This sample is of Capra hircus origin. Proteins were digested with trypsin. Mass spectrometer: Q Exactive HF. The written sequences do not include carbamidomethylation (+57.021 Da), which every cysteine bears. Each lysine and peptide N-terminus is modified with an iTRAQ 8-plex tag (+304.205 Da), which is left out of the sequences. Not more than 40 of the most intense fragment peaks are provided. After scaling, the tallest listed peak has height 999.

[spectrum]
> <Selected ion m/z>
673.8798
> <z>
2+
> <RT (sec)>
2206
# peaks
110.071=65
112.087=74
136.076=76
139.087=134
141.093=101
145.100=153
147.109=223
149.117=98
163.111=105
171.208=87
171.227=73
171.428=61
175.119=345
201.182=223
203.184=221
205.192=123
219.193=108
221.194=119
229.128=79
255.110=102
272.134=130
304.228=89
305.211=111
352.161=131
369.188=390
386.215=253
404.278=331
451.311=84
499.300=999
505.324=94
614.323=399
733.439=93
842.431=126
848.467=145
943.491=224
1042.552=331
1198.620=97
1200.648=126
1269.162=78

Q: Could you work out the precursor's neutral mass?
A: M = (m/z − 1.00728) × 2 = 1345.745 Da.

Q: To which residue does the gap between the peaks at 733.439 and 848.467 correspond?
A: The observed gap, 115.028, agrees with the residue mass of aspartate (D), 115.027.

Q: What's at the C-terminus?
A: R, that is, arginine.

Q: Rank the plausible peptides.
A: VTIDDLPNR
Conf.: 99%

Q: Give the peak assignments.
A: 112.09 imm R-NH3 | 175.12 y1 | 272.13 y2-NH3 | 305.21 intact tag | 369.19 y3-NH3 | 386.22 y3 | 404.28 b1 | 499.30 y4 | 505.32 b2 | 614.32 y5 | 733.44 b4 | 842.43 y7 | 848.47 b5 | 943.49 y8

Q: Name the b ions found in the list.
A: b1, b2, b4 and b5.

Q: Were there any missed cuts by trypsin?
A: There are none.

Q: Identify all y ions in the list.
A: y1, y3, y4, y5, y7 and y8.